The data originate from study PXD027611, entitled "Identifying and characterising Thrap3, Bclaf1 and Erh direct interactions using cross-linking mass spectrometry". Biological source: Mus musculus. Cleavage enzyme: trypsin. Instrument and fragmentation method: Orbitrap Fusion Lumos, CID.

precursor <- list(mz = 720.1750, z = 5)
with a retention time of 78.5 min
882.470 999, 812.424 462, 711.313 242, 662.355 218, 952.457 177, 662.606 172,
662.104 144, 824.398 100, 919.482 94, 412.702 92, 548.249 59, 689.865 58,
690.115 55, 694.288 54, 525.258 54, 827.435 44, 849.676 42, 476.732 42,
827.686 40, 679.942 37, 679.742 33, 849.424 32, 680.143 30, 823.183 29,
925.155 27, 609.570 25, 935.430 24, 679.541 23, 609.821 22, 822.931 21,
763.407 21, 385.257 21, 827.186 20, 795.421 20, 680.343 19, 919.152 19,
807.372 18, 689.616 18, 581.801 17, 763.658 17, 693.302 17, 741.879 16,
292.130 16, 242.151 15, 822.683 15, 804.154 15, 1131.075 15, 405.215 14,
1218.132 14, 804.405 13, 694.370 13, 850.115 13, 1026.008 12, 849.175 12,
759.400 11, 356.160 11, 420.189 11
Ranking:
1. YQQQYLQPLPLTHYELVTDTFGHRAPDPLR: high
Modified residues: none; Error: +4.8 ppm; Matched intensity: 59%; Bond coverage: 10 of 29; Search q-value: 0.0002; Taxon: Mus musculus; Order not shown by the fragments: Y1-Q2, P10-V17, T18-D27, P28-R30
Fragment annotation: 242.151 -> LQ internal; 292.130 -> b2+; 385.257 -> y3+; 405.215 -> QYL internal; 420.189 -> b3+; 548.249 -> b4+; 693.302 -> b5-H2O+; 694.288 -> b5-NH3+; 711.313 -> b5+; 741.879 -> y13++; 807.372 -> b6-NH3+; 812.424 -> y21+++; 824.398 -> b6+; 850.115 -> y22+++; 882.470 -> y23+++; 925.155 -> y24+++; 935.430 -> b7-NH3+; 952.457 -> b7+; 1218.132 -> y21++